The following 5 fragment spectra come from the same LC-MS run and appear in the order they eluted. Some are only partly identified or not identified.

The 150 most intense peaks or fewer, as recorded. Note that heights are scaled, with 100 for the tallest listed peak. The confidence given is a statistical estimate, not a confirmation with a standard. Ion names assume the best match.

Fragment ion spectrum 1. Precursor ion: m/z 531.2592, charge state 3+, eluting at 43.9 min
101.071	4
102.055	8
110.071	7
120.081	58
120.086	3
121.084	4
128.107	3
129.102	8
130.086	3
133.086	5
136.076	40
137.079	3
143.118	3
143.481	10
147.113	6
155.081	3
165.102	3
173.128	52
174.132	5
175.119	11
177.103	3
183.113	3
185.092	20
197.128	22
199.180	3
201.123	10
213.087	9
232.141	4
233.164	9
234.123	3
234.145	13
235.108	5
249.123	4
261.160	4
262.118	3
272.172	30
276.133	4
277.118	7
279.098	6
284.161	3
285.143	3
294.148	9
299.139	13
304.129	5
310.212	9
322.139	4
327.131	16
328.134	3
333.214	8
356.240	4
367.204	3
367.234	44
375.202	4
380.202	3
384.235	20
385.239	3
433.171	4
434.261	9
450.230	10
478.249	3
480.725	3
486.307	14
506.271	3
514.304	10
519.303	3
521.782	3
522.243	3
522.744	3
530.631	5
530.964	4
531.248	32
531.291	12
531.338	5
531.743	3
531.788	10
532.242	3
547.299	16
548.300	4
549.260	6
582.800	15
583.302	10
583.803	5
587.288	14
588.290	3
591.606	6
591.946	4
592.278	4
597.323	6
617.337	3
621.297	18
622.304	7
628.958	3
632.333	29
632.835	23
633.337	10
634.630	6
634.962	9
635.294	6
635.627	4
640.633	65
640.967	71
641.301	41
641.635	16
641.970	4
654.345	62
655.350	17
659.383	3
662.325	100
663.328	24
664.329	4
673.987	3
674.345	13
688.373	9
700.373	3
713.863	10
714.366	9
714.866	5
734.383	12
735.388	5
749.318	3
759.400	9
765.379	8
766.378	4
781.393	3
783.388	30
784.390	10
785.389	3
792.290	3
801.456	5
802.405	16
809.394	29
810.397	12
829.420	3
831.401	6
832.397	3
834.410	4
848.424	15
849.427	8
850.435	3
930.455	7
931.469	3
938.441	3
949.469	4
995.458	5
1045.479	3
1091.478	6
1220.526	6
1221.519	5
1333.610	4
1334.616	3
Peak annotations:
| m/z | ion |
|---|---|
| 102.055 | immonium E |
| 120.081 | immonium F |
| 121.084 | immonium F 13C |
| 129.102 | a1 |
| 130.086 | y1-NH3 |
| 136.076 | b3++ |
| 147.113 | y1 |
| 234.145 | y2 |
| 304.129 | int GYT-H2O |
| 322.139 | int GYT |
| 333.214 | y3 |
| 434.261 | y4 |
| 597.323 | y5 |
| 654.345 | y6 |
| 655.350 | y6 13C |
| 765.379 | y7-H2O |
| 766.378 | y7-H2O 13C |
| 781.393 | a7 |
| 783.388 | y7 |
| 784.390 | y7 13C |
| 785.389 | y7 13C2 |
| 809.394 | b7 |
| 810.397 | b7 13C |
| 930.455 | y8 |
| 995.458 | b9 |
| 1045.479 | y9 |
Candidate peptides:
* K[+27.9949]GGLYDFEGYTVSK (toss-up, 50%)
* [+27.9949]-KGGLYDFEGYTVSK (long shot, 25%)
* anything else (long shot, 25%)

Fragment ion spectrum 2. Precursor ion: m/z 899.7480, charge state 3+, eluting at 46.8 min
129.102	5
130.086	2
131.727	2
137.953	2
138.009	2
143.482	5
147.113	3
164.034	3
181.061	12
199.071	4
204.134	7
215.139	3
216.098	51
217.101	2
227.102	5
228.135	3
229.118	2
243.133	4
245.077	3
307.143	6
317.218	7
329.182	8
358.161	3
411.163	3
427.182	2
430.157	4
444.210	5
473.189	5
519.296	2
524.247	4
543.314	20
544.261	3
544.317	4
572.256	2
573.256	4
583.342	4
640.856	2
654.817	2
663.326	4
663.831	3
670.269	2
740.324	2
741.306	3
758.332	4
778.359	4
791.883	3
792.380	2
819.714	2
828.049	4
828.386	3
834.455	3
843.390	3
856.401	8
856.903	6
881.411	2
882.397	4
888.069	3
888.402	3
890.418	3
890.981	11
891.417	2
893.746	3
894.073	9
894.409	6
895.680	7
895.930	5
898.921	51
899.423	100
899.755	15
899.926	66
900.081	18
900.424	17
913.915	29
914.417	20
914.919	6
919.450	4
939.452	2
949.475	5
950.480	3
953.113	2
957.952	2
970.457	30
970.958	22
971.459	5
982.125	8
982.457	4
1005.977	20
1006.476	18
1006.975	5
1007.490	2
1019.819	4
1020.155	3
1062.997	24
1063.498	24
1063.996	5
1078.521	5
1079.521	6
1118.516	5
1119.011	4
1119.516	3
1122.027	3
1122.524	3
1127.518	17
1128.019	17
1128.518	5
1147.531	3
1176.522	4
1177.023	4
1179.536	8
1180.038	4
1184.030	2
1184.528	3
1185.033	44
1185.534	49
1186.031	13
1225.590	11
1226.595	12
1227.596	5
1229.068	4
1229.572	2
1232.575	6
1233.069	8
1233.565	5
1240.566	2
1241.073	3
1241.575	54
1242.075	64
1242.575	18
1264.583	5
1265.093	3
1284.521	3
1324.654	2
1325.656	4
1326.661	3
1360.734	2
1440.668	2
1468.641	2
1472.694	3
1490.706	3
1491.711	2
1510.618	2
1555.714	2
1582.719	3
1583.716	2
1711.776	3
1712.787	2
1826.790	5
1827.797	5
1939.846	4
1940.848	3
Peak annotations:
| m/z | ion |
|---|---|
| 129.102 | y1-H2O |
| 130.086 | y1-NH3 |
| 147.113 | y1 |
| 199.071 | b2-NH3 |
| 204.134 | y2 |
| 215.139 | int EI-CO |
| 216.098 | b2 |
| 217.101 | b2 13C |
| 227.102 | int PE |
| 229.118 | int LD |
| 243.133 | int EI |
| 245.077 | int DE |
| 317.218 | y3 |
| 329.182 | b3 |
| 358.161 | int LDE |
| 427.182 | b4-NH3 |
| 430.157 | int DENA |
| 444.210 | b4 |
| 543.314 | y5 |
| 544.317 | y5 13C |
| 573.256 | b5 |
| 654.817 | y11-NH3++ |
| 663.326 | y11++ |
| 663.831 | y11++ 13C |
| 670.269 | b6-NH3 |
| 740.324 | b7-H2O |
| 741.306 | b7-NH3 |
| 758.332 | b7 |
| 791.883 | y13++ |
| 792.380 | y13++ 13C |
| 828.049 | y21+++ |
| 828.386 | y21+++ 13C |
| 856.401 | y14++ |
| 856.903 | y14++ 13C |
| 893.746 | precursor-H2O+++ |
| 894.073 | precursor-NH3+++ |
| 894.409 | precursor-NH3+++ 13C |
| 899.755 | precursor+++ |
| 913.915 | y15++ |
| 914.417 | y15++ 13C |
| 914.919 | y15++ 13C2 |
| 919.450 | y8 |
| 970.457 | y16++ |
| 970.958 | y16++ 13C |
| 971.459 | y16++ 13C2 |
| 1005.977 | y17++ |
| 1006.476 | y17++ 13C |
| 1006.975 | y17++ 13C2 |
| 1062.997 | y18++ |
| 1063.498 | y18++ 13C |
| 1063.996 | y18++ 13C2 |
| 1118.516 | y19-H2O++ |
| 1119.011 | y19-H2O++ 13C |
| 1119.516 | y19-H2O++ 13C2 |
| 1127.518 | y19++ |
| 1128.019 | y19++ 13C |
| 1128.518 | y19++ 13C2 |
| 1176.522 | y20-NH3++ |
| 1177.023 | y20-NH3++ 13C |
| 1185.033 | y20++ |
| 1185.534 | y20++ 13C |
| 1186.031 | y20++ 13C2 |
| 1232.575 | y21-H2O++ |
| 1233.069 | y21-H2O++ 13C |
| 1233.565 | y21-H2O++ 13C2 |
| 1241.575 | y21++ |
| 1242.075 | y21++ 13C |
| 1242.575 | y21++ 13C2 |
| 1325.656 | y11 |
| 1326.661 | y11 13C |
Candidate peptides:
* SQLDENAIDEQESYRNM[+31.9898]VPEIGK (very likely, 85%)
* anything else (long shot, 15%)
Calculated monoisotopic mass: 2696.2236 Da | Bond coverage: 15 of 22

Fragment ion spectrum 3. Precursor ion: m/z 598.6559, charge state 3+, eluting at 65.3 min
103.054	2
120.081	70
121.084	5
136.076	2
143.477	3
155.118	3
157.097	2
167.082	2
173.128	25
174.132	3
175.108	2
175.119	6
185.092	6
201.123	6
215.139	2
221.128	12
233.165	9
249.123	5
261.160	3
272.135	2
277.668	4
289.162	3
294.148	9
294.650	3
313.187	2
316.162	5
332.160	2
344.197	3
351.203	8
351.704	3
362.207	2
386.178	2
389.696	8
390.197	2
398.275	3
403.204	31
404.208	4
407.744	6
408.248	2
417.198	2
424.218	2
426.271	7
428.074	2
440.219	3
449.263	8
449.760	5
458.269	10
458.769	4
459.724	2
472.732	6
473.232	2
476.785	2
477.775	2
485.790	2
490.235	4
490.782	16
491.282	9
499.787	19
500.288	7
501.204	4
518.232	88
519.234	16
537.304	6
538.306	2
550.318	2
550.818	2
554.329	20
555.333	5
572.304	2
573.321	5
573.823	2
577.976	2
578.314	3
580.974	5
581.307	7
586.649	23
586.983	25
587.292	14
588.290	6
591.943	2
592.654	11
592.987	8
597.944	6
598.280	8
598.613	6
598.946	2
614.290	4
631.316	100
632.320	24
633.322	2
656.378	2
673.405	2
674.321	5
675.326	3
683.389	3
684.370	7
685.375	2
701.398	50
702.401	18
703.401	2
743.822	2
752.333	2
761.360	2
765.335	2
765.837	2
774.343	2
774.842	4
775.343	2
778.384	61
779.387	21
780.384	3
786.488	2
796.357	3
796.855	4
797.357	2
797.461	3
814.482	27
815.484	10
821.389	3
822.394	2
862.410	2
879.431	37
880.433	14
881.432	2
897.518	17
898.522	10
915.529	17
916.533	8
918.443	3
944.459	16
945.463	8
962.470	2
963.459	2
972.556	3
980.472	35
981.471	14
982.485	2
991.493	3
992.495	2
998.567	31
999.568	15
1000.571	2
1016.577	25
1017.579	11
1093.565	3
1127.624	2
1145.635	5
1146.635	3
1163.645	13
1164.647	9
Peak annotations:
| m/z | ion |
|---|---|
| 120.081 | immonium F |
| 121.084 | immonium F 13C |
| 155.118 | b1 |
| 157.097 | b3++ |
| 175.119 | y1 |
| 215.139 | int LT |
| 221.128 | int TF-CO |
| 233.165 | int FL-CO |
| 249.123 | int TF |
| 261.160 | int FL |
| 272.135 | y2-NH3 |
| 277.668 | b5++ |
| 289.162 | y2 |
| 313.187 | b3 |
| 316.162 | y5++ |
| 344.197 | int FLT-H2O |
| 351.203 | b6++ |
| 351.704 | b6++ 13C |
| 362.207 | int FLT |
| 386.178 | y3-NH3 |
| 389.696 | y6++ |
| 390.197 | y6++ 13C |
| 398.275 | a4 |
| 403.204 | y3 |
| 404.208 | y3 13C |
| 407.744 | b7++ |
| 408.248 | b7++ 13C |
| 426.271 | b4 |
| 440.219 | y7++ |
| 449.263 | b8-H2O++ |
| 449.760 | b8-H2O++ 13C |
| 458.269 | b8++ |
| 458.769 | b8++ 13C |
| 499.787 | b9-H2O++ |
| 500.288 | b9-H2O++ 13C |
| 501.204 | y4-NH3 |
| 518.232 | y4 |
| 519.234 | y4 13C |
| 537.304 | b5-NH3 |
| 538.306 | b5-NH3 13C |
| 554.329 | b5 |
| 555.333 | b5 13C |
| 573.321 | b10-H2O++ |
| 573.823 | b10-H2O++ 13C |
| 592.654 | precursor-H2O+++ |
| 592.987 | precursor-H2O+++ 13C |
| 614.290 | y5-NH3 |
| 631.316 | y5 |
| 632.320 | y5 13C |
| 633.322 | y5 13C2 |
| 673.405 | a6 |
| 683.389 | b6-H2O |
| 684.370 | b6-NH3 |
| 685.375 | b6-NH3 13C |
| 701.398 | b6 |
| 702.401 | b6 13C |
| 703.401 | b6 13C2 |
| 761.360 | y6-NH3 |
| 778.384 | y6 |
| 779.387 | y6 13C |
| 780.384 | y6 13C2 |
| 786.488 | a7 |
| 797.461 | b7-NH3 |
| 814.482 | b7 |
| 815.484 | b7 13C |
| 862.410 | y7-NH3 |
| 879.431 | y7 |
| 880.433 | y7 13C |
| 881.432 | y7 13C2 |
| 897.518 | b8-H2O |
| 898.522 | b8-H2O 13C |
| 915.529 | b8 |
| 916.533 | b8 13C |
| 962.470 | y8-H2O |
| 963.459 | y8-NH3 |
| 980.472 | y8 |
| 981.471 | y8 13C |
| 998.567 | b9-H2O |
| 999.568 | b9-H2O 13C |
| 1000.571 | b9-H2O 13C2 |
| 1016.577 | b9 |
| 1017.579 | b9 13C |
| 1093.565 | y9 |
| 1145.635 | b10-H2O |
| 1146.635 | b10-H2O 13C |
| 1163.645 | b10 |
| 1164.647 | b10 13C |
Candidate peptides:
* [+26.0157]-KSAIQFLTTFLDNNR (likely, 80%)
* anything else (long shot, 20%)

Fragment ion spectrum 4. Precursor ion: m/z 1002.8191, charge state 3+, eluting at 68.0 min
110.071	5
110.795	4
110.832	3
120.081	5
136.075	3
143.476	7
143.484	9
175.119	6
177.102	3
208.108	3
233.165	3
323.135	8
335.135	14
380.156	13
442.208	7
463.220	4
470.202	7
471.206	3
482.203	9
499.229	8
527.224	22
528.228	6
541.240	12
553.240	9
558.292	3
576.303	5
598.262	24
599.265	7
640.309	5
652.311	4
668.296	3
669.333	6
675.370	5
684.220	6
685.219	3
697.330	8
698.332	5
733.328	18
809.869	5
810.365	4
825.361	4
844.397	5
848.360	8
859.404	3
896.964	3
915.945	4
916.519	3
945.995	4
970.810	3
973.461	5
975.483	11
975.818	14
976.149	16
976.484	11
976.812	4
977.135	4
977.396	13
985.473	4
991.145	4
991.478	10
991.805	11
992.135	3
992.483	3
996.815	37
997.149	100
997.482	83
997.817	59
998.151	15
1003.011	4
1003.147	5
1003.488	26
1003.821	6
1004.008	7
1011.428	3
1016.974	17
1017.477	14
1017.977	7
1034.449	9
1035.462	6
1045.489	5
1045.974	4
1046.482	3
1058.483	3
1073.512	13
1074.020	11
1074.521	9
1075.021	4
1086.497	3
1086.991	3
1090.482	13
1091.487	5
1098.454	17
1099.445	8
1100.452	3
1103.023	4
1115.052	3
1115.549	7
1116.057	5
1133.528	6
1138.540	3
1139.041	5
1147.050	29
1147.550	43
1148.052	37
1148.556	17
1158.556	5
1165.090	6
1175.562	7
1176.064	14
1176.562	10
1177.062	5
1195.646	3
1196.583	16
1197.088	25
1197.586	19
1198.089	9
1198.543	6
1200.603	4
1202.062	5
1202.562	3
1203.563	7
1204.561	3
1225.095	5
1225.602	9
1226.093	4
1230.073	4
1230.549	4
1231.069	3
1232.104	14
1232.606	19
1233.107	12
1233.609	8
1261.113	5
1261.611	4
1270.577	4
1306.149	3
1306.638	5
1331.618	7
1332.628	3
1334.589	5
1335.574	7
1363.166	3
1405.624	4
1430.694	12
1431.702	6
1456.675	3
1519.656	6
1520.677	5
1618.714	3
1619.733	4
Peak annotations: -
Candidate peptides: none found

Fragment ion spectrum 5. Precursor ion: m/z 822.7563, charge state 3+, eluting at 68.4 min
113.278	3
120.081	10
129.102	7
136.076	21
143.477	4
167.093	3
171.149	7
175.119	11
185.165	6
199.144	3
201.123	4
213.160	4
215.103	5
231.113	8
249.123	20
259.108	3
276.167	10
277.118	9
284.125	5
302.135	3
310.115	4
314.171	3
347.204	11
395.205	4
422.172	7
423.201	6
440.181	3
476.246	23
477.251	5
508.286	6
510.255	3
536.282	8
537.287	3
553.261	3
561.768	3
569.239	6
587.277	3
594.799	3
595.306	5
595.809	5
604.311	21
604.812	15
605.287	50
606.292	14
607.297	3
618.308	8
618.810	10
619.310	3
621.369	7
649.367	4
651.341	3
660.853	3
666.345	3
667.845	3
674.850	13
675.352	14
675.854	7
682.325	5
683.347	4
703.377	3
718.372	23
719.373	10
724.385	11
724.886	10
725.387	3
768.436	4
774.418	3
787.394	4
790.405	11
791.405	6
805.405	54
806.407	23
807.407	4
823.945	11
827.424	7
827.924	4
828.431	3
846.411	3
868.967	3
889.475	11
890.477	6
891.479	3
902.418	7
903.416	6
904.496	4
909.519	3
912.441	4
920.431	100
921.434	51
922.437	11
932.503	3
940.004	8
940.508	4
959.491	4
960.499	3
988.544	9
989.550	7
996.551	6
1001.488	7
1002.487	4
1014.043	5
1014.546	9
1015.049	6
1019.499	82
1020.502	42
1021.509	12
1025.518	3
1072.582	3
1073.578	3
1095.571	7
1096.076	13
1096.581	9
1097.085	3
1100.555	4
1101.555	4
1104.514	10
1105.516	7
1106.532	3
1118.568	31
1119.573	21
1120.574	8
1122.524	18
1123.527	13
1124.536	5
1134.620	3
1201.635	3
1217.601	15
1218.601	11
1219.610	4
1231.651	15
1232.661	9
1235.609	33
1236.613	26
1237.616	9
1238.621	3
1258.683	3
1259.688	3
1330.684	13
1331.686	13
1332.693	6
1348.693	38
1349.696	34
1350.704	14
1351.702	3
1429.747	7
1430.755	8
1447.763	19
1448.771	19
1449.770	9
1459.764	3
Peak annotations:
| m/z | ion |
|---|---|
| 120.081 | immonium F |
| 136.076 | immonium Y |
| 171.149 | int VV-CO |
| 175.119 | y1 |
| 185.165 | int LV-CO |
| 199.144 | int VV |
| 201.123 | int SL |
| 213.160 | int LV |
| 215.103 | int VD |
| 249.123 | a2 |
| 259.108 | b2-H2O |
| 276.167 | y2 |
| 277.118 | b2 |
| 284.125 | int VDS-H2O |
| 302.135 | int VDS |
| 310.115 | int H[+57.0215]D |
| 314.171 | int VVD |
| 347.204 | y3 |
| 422.172 | b3-H2O |
| 423.201 | int IH[+57.0215]D |
| 440.181 | b3 |
| 476.246 | y4 |
| 477.251 | y4 13C |
| 510.255 | y9++ |
| 536.282 | int LIH[+57.0215]D |
| 537.287 | int LIH[+57.0215]D 13C |
| 561.768 | b8++ |
| 569.239 | b4-H2O |
| 587.277 | y5-H2O |
| 605.287 | y5 |
| 606.292 | y5 13C |
| 607.297 | y5 13C2 |
| 618.308 | b9++ |
| 618.810 | b9++ 13C |
| 619.310 | b9++ 13C2 |
| 674.850 | b10++ |
| 675.352 | b10++ 13C |
| 675.854 | b10++ 13C2 |
| 682.325 | b5-H2O |
| 718.372 | y6 |
| 719.373 | y6 13C |
| 724.385 | b11++ |
| 724.886 | b11++ 13C |
| 725.387 | b11++ 13C2 |
| 787.394 | y7-H2O |
| 805.405 | y7 |
| 806.407 | y7 13C |
| 807.407 | y7 13C2 |
| 827.424 | y14++ |
| 827.924 | y14++ 13C |
| 828.431 | y14++ 13C2 |
| 902.418 | y8-H2O |
| 903.416 | y8-H2O 13C |
| 920.431 | y8 |
| 921.434 | y8 13C |
| 922.437 | y8 13C2 |
| 1001.488 | y9-H2O |
| 1002.487 | y9-H2O 13C |
| 1014.043 | y17++ |
| 1014.546 | y17++ 13C |
| 1015.049 | y17++ 13C2 |
| 1019.499 | y9 |
| 1020.502 | y9 13C |
| 1021.509 | y9 13C2 |
| 1095.571 | y18++ |
| 1096.076 | y18++ 13C |
| 1096.581 | y18++ 13C2 |
| 1097.085 | y18++ 13C3 |
| 1100.555 | y10-H2O |
| 1101.555 | y10-H2O 13C |
| 1104.514 | b8-H2O |
| 1105.516 | b8-H2O 13C |
| 1118.568 | y10 |
| 1119.573 | y10 13C |
| 1120.574 | y10 13C2 |
| 1122.524 | b8 |
| 1123.527 | b8 13C |
| 1124.536 | b8 13C2 |
| 1217.601 | b9-H2O |
| 1218.601 | b9-H2O 13C |
| 1219.610 | b9-H2O 13C2 |
| 1231.651 | y11 |
| 1232.661 | y11 13C |
| 1235.609 | b9 |
| 1236.613 | b9 13C |
| 1237.616 | b9 13C2 |
| 1238.621 | b9 13C3 |
| 1330.684 | b10-H2O |
| 1331.686 | b10-H2O 13C |
| 1332.693 | b10-H2O 13C2 |
| 1348.693 | b10 |
| 1349.696 | b10 13C |
| 1350.704 | b10 13C2 |
| 1351.702 | b10 13C3 |
| 1429.747 | b11-H2O |
| 1430.755 | b11-H2O 13C |
| 1447.763 | b11 |
| 1448.771 | b11 13C |
| 1449.770 | b11 13C2 |
| 1459.764 | y13 |
Candidate peptides:
* EFYFLIH[+57.0215]DILVVDSLEEATR (very likely, 85%)
* anything else (long shot, 15%)
Calculated monoisotopic mass: 2465.2478 Da | Bond coverage: 16 of 19

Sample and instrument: The sample material stems from Caenorhabditis elegans. Sample details: treatment: BS3 cross-linking; dose: 0.5 mM BS3; extract: in-gel trypsin digest of cross-linked bands. Digestion protease: trypsin. What were the spectra measured on? Orbitrap Ascend.